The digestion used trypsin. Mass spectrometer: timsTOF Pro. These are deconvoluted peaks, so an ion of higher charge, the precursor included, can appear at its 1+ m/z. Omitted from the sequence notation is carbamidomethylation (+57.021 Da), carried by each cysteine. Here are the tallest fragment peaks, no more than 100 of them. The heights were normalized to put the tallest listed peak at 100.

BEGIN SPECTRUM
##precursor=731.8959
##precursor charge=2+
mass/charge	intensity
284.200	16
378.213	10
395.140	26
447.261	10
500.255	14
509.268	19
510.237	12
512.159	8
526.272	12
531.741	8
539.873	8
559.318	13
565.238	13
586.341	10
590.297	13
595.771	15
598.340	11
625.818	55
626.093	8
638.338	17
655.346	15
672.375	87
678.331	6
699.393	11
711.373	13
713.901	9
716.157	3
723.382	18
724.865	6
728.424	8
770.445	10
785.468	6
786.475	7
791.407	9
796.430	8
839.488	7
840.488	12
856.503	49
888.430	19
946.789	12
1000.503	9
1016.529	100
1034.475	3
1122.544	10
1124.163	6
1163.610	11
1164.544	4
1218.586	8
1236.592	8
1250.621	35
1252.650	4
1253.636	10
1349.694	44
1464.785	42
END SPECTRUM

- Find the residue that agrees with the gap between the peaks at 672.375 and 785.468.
  Gap 113.093: leucine or isoleucine (L/I), residue mass 113.084.

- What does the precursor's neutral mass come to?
  1461.777 Da, i.e. (m/z − 1.00728) × 2.

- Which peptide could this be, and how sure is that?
  LVAYCALGSQRPK, probability 0.99

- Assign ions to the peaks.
  b3	284.20
internal-AYC	395.14
b4	447.26
y9-NH3^2	500.26
y10^2	590.30
y5-NH3	598.34
y11^2	625.82
y6-NH3	655.35
y6	672.38
b6	678.33
p-NH3^2	723.38
y7	785.47
b7	791.41
y8-NH3	839.49
y8	856.50
y9	1016.53
y11	1250.62
y12	1349.69

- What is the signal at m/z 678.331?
  m/z 678.331 is due to b6, that is, the first 6 residues (LVAYCA), charge 1+.

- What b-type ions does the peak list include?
  b3, b4, b6 and b7.